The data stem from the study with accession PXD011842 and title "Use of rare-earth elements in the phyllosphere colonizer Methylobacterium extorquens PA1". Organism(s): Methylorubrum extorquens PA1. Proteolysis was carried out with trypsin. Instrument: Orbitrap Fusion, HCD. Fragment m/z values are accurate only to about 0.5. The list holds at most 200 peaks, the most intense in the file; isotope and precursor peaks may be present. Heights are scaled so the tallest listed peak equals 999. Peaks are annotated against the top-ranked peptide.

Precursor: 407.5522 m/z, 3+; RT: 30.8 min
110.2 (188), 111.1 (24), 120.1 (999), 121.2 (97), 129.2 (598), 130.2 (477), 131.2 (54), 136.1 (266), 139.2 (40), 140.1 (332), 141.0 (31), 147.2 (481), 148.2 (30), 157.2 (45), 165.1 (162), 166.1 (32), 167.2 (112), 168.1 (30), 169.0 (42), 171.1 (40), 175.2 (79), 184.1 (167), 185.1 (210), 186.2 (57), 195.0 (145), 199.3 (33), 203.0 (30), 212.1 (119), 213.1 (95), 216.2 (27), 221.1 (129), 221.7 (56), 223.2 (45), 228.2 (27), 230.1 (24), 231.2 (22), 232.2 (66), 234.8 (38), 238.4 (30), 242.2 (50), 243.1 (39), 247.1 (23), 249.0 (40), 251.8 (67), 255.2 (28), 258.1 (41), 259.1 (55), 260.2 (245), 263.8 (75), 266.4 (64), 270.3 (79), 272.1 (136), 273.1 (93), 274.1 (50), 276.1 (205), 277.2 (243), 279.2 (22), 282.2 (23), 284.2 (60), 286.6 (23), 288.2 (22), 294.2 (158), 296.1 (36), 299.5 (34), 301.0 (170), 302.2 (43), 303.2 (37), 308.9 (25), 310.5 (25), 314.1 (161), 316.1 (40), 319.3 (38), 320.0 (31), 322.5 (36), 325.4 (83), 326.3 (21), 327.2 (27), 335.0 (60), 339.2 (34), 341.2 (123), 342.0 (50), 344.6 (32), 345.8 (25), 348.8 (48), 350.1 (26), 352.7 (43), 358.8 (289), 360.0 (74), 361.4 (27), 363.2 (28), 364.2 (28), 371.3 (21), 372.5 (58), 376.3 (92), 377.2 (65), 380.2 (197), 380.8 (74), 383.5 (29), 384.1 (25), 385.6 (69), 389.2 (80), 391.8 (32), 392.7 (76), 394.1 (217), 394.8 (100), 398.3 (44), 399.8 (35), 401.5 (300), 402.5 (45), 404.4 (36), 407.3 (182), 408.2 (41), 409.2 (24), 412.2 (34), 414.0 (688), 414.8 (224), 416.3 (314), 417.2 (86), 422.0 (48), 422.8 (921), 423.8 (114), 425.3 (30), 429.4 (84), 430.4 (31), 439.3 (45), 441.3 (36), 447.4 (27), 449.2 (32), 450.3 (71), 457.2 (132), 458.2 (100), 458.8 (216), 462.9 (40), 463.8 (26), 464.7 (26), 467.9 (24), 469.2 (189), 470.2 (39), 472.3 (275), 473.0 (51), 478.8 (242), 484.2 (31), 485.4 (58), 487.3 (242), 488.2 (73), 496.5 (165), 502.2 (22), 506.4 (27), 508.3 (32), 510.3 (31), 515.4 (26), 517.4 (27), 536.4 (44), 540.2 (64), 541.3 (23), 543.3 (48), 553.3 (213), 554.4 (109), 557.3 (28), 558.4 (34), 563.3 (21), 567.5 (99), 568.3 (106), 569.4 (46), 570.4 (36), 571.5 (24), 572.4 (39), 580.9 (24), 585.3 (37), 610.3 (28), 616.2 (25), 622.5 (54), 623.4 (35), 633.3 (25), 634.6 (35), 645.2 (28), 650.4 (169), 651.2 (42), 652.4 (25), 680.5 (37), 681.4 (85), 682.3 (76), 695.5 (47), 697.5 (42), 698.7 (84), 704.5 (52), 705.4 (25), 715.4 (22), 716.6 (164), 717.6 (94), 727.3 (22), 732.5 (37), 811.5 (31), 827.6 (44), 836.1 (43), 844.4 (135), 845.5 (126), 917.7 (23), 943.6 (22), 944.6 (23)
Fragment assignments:
- 147.2: y1
- 260.2: y2
- 416.3: y4
- 553.3: y5
- 277.2: y5²⁺
- 716.6: y6
- 358.8: y6²⁺
- 422.8: y7²⁺
- 496.5: y8²⁺
- 230.1: b2
- 129.2: y1-H2O
- 212.1: b2-H2O
- 487.3: b4-H2O
- 650.4: b5-H2O
- 472.3: b8-H2O²⁺
- 844.4: y7 or b7-H2O
- 401.5: precursor-H2O³⁺
- 110.2: imm H
- 120.1: imm F
- 136.1: imm Y
- 417.2: y4+i
- 717.6: y6+i
Peptide call: QTFQYHGVIK
Match probability: 0.99
Mods: none | Chemical formula: C57H85N15O15 | Theoretical neutral mass: 1219.6350 Da | Precursor error: -0.2 ppm | Matched intensity: 35% | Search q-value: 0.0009 | From protein: Sulfite reductase [NADPH] hemoprotein beta-component (cysI, A9W4X6) | Location: 147-156 | Species: Methylorubrum extorquens